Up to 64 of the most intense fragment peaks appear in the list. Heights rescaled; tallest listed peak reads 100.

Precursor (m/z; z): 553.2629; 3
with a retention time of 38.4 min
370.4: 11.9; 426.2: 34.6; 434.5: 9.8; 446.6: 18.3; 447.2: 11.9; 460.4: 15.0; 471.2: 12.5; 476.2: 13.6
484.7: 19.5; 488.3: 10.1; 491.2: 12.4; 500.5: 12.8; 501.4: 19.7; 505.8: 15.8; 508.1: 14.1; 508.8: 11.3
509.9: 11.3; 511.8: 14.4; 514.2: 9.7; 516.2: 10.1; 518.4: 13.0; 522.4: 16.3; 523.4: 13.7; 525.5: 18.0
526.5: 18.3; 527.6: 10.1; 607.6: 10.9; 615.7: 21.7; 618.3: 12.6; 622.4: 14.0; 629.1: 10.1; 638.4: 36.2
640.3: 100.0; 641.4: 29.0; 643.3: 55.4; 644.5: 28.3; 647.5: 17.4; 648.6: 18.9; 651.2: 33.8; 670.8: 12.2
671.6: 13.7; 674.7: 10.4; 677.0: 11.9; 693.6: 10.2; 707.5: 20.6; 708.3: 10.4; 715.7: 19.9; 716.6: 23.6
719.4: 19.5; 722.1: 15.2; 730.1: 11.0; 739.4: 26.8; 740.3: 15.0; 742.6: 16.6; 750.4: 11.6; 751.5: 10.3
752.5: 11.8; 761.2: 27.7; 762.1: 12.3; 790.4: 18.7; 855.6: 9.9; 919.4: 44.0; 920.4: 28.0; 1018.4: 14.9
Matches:
1. HGYIGDFEVVDNHR, secure, 99%
Formula: C73H104N22O23; Monoisotopic mass: 1656.7645 Da; Mass error: +1.4 ppm; Matched intensity: 38%; Cleavages seen: 8 of 13; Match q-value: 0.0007; From protein: 40S small subunit ribosomal protein uS8 (A0A7L5NWM3); Protein positions: 44-57
Fragment ions: 640.3 is y5, 643.3 is b6, 919.4 is b8, 426.2 is y3, 651.2 is y11++, 641.4 is y5 13C, 920.4 is b8 13C, 739.4 is y6, 790.4 is b7, 742.6 is b13++, 740.3 is y6 13C, 460.4 is b8++, 1018.4 is b9, 471.2 is b4, 509.9 is b9++

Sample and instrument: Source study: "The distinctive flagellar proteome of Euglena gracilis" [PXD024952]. The biological source of the sample is Euglena gracilis. Proteomic study of the flagella and pellicle of the photosynthetic protist Euglena gracilis. Isolated flagellar and pellicle fractions were each compared with whole cell lysate, three replicates each, to find proteins enriched in each fraction. Flagella released by ethanol treatment and collected by differential centrifugation; pellicle isolated by sonication and sucrose gradient; whole cell lysate by sonication. Short in-gel SDS-PAGE with tryptic digest; nano LC-MS/MS on Orbitrap Velos Pro. Conditions of this sample: strain: Z1; medium: Hutner's medium; material: flagellar fraction. Proteins were proteolysed with trypsin. Instrument: LTQ Orbitrap Velos (fragmentation by CID). Low-resolution MS/MS; allow 0.5 m/z on fragment masses.